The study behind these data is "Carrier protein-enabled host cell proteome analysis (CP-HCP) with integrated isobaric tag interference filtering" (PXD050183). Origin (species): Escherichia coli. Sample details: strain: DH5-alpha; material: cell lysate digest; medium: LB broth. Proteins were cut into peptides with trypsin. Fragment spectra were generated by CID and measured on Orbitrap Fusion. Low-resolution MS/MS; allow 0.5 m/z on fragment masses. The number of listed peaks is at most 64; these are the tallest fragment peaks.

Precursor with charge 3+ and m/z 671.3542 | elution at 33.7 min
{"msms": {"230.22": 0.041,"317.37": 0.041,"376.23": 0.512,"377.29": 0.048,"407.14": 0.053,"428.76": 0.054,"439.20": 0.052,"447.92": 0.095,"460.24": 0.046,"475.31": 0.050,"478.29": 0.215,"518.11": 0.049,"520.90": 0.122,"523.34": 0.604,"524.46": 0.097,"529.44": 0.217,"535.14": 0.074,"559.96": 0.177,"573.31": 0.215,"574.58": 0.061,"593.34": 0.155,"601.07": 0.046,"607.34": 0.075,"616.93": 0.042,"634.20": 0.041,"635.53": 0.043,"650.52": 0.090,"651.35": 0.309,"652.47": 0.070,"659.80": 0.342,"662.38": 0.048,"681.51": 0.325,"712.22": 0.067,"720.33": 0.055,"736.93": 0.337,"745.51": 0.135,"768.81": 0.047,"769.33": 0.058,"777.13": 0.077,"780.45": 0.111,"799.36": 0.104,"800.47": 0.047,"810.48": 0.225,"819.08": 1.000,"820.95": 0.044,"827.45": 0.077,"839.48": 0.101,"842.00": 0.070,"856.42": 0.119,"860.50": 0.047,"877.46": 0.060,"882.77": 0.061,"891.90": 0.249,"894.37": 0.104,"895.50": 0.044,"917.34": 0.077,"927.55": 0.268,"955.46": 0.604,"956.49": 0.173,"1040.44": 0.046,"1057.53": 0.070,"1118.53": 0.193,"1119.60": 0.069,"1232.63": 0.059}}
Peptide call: [+229.1629]-DDLPEGVYNEQFK[+229.1629]
ID confidence: 99%
Modifications: a TMT 6/10/11-plex tag on the N-terminus and a TMT 6/10/11-plex tag on K13
Molecular formula: C85[13C]8H140N18[15N]2O29
Calculated mass: 2011.0304 Da
Bonds covered: 10 of 12
Protein match: Lysine--tRNA ligase (lysS, Q8XD57)
Residues: 102-114
Organism: Escherichia coli
Measured neutral mass: 2011.041 Da
Peak identities: 376.23 = y1 | 377.29 = y1 iso1 | 428.76 = b6++ | 447.92 = y5++ | 460.24 = b2 | 478.29 = b7++ | 523.34 = y2 | 524.46 = y2 iso1 | 529.44 = y6++ | 559.96 = b8++ | 573.31 = b3 | 607.34 = y8++ | 616.93 = b9++ | 651.35 = y3 | 652.47 = y3 iso1 | 681.51 = b10++ | 720.33 = y10++ | 745.51 = b11++ | 777.13 = y11++ | 780.45 = y4 | 799.36 = b5 | 800.47 = b5 iso1 | 819.08 = b12++ | 856.42 = b6 | 877.46 = y5-NH3 | 894.37 = y5 | 895.50 = y5 iso1 | 955.46 = b7 | 956.49 = b7 iso1 | 1057.53 = y6 | 1118.53 = b8 | 1119.60 = b8 iso1 | 1232.63 = b9